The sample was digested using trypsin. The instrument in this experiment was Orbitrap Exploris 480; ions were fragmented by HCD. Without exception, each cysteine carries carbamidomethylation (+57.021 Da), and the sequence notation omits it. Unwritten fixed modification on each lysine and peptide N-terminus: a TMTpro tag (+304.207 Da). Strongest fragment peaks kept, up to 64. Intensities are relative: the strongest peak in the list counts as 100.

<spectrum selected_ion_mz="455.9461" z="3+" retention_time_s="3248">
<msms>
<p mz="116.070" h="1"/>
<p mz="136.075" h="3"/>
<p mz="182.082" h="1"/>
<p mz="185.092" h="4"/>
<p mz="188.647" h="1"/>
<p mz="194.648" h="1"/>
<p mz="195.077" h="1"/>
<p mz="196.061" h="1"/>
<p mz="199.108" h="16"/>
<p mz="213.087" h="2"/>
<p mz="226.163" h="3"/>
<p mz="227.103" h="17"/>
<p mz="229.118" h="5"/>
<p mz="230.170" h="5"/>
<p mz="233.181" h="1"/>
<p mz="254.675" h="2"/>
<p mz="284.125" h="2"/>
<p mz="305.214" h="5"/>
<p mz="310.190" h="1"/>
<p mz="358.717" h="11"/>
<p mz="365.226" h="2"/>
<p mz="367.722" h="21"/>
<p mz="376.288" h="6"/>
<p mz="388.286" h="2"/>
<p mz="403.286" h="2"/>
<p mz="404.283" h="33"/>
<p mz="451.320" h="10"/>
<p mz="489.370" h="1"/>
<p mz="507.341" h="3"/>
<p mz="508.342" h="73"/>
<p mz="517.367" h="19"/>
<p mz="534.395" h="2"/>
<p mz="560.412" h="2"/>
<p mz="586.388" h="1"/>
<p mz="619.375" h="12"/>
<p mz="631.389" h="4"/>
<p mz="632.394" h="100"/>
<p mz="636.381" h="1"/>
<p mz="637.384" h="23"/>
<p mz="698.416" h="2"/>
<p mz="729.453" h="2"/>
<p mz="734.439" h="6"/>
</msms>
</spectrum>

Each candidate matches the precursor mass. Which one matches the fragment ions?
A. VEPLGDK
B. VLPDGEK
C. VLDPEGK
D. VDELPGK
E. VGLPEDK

VLDPEGK, listed as C.

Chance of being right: 99%
Fragment annotation: 185.092 [int DP-CO], 199.108 [int PE-CO], 213.087 [int DP], 226.163 [y(1)²⁺], 227.103 [int PE], 229.118 [int LD], 254.675 [y(2)²⁺], 284.125 [int PEG], 305.214 [whole tag], 310.190 [y(3)-H2O²⁺], 358.717 [y(4)-H2O²⁺], 367.722 [y(4)²⁺], 376.288 [a(1)], 404.283 [b(1)], 451.320 [y(1)], 489.370 [a(2)], 508.342 [y(2)], 517.367 [b(2)], 619.375 [y(3)-H2O], 632.394 [b(3)], 637.384 [y(3)], 729.453 [b(4)], 734.439 [y(4)]